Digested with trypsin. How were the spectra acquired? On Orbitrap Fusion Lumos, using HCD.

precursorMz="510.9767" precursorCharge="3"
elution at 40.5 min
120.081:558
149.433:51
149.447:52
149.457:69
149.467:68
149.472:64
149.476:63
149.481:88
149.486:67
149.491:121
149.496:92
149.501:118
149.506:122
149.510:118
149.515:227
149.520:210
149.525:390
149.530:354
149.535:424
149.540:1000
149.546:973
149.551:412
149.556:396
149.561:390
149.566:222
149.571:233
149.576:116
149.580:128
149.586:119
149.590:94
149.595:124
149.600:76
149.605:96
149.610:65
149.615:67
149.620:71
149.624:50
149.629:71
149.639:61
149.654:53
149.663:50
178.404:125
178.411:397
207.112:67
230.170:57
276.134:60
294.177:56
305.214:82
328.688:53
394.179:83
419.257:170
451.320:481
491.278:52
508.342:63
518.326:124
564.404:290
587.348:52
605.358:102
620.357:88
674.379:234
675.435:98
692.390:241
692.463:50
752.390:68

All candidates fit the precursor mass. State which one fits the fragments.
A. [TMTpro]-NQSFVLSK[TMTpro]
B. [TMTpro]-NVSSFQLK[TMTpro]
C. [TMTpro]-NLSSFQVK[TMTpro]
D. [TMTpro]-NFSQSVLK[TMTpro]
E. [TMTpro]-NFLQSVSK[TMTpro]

[TMTpro]-NVSSFQLK[TMTpro] (B). The counts of b and y ions that match are 2 for A, 7 for B, 2 for C, 3 for D and 2 for E.

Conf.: 99%
Explained peaks:
451.320: y1+
564.404: y2+
692.463: y3+
419.257: b1+
518.326: b2+
605.358: b3+
692.390: b4+
675.435: y3-NH3+
587.348: b3-H2O+
674.379: b4-H2O+
120.081: Imm-F
305.214: tag ion